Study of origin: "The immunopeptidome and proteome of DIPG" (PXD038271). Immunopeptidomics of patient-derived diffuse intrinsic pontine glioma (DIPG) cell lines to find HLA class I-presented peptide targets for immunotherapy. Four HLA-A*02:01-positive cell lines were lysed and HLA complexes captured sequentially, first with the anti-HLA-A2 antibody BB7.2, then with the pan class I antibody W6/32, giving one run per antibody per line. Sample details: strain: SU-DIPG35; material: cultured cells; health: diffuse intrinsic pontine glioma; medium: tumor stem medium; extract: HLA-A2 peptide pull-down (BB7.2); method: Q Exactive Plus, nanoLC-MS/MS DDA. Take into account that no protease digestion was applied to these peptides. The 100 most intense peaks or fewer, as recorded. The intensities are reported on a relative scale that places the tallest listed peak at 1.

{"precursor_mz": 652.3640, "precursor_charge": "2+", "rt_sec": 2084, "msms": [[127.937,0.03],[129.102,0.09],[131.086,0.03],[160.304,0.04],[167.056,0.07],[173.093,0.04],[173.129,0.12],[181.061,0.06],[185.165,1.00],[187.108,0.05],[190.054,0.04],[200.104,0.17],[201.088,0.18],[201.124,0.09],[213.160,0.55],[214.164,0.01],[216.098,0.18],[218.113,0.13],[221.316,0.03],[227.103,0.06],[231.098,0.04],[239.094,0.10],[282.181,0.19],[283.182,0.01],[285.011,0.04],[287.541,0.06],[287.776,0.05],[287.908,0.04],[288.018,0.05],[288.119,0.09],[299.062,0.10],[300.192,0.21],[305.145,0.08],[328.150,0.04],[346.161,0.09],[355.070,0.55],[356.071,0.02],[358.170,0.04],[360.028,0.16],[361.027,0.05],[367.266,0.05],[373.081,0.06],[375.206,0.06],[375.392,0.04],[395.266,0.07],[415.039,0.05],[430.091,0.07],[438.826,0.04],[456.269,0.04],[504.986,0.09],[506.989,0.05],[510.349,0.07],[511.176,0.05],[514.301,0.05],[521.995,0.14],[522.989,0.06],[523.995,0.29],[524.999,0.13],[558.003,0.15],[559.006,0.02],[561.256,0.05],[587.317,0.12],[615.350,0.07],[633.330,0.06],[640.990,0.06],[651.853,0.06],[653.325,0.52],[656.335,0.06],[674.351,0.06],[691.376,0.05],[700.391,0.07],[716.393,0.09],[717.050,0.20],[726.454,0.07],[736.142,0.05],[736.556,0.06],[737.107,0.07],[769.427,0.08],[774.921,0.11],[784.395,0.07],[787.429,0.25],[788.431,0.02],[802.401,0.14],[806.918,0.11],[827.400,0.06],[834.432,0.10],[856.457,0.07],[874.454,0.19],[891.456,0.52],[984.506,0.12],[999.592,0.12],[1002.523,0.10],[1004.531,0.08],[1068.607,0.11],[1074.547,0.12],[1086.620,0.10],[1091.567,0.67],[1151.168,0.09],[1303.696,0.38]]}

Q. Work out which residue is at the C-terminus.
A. That is alanine (A).

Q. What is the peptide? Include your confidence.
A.
* LVSLGGKATTASQA (secure)

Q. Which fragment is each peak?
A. a2 185.165; y12 1091.567; b2 213.160; y10 891.456; b3 300.192; b3-H2O 282.181; y2-NH3 201.088; int SQ 216.098; y2-H2O 200.104; y2 218.113; y13-NH3²⁺ 587.317; int SL-CO 173.129; y12-NH3 1074.547; b11 999.592; b12-H2O 1068.607; b12 1086.620; y9 834.432; y3-NH3 288.119; int SL 201.124; y11 1004.531; y3 305.145; b8 726.454; b4-H2O 395.266; int VS 187.108; y6-NH3 561.256; b10-NH3²⁺ 456.269; y4-H2O 358.170; int AT 173.093; b3-H2O 13C 283.182; b2 13C 214.164

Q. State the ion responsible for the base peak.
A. The peak at m/z 185.165 belongs to a2, i.e. the first 2 residues (LV), charge 1+, minus CO.

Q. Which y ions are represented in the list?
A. y2, y3, y9, y10, y11 and y12.

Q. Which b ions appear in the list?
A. b2, b3, b8, b11 and b12.